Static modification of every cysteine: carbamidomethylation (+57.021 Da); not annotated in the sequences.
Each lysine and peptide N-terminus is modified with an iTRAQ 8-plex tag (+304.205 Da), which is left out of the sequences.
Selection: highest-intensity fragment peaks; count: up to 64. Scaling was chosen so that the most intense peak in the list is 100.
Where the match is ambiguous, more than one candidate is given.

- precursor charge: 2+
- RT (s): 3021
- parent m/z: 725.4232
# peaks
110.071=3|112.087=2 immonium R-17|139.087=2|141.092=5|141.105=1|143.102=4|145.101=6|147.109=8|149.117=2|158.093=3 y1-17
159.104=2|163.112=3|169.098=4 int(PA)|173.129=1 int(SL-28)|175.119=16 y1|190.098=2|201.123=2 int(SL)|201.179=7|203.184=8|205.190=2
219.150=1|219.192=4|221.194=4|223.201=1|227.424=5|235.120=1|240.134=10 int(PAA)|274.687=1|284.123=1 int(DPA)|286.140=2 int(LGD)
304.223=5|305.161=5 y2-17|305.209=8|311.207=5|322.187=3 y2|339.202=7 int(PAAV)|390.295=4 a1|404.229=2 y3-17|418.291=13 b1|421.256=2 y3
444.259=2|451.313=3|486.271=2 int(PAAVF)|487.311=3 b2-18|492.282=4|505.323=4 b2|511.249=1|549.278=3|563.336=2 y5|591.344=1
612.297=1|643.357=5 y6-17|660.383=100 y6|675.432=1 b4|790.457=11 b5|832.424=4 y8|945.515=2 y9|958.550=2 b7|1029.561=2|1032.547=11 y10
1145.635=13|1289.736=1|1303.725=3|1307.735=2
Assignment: ISLGDPAAVFR - very strong, 99%
Elemental formula: C59[13C]7H108N17[15N]O18; Calculated mass: 1448.8294 Da; Error: +1.7 ppm; Matched intensity: 64%; Bond coverage: 10 of 10; Species: Capra hircus

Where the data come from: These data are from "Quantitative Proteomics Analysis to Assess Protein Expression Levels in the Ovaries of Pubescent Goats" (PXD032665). The sample was taken from Capra hircus. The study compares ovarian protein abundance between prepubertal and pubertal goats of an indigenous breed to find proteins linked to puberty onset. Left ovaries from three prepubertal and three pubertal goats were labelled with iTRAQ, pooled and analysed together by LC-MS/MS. Proteins were proteolysed with trypsin. Spectrometer: Q Exactive HF.